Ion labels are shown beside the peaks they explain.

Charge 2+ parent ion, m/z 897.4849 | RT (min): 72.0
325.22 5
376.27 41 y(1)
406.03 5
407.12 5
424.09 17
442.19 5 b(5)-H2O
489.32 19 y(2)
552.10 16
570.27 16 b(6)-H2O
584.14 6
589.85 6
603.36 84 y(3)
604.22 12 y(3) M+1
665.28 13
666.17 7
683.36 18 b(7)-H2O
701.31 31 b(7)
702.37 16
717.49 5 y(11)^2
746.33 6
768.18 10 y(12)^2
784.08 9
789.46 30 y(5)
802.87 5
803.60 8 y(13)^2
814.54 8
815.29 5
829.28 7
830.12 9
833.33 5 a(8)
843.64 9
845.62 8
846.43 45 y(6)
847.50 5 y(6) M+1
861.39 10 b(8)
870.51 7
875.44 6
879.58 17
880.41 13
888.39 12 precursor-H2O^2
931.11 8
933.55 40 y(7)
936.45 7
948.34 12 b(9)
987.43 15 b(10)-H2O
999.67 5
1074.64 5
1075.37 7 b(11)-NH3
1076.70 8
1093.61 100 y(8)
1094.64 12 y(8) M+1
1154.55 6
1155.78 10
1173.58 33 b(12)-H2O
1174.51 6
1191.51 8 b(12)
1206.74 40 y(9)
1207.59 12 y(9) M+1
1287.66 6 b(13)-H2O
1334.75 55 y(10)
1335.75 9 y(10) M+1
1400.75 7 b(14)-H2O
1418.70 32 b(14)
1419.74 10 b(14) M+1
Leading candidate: STATVQIC(+57.02)SGSVNLK(+229.16) (confidence 0.99)
Error: -0.2 ppm
Organism: Homo sapiens
Neutral mass: 1792.955 Da

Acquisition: Taxonomy: Homo sapiens. Chemoproteomic target identification for a tau-aggregate clearing compound: SH-SY5Y cells were treated with photoaffinity/alkyne probe compounds with or without excess competitor compound, and probe-labelled proteins were enriched and quantified by TMT multiplexing. The study aims to find the protein targets (e.g. ER thioredoxin-domain proteins) that mediate tau aggregate clearance. The proteins were cleaved with trypsin. The peptide ions were fragmented by CID; the mass spectrometer was Orbitrap Fusion Lumos. The fragment scans are low resolution (about ±0.5 m/z).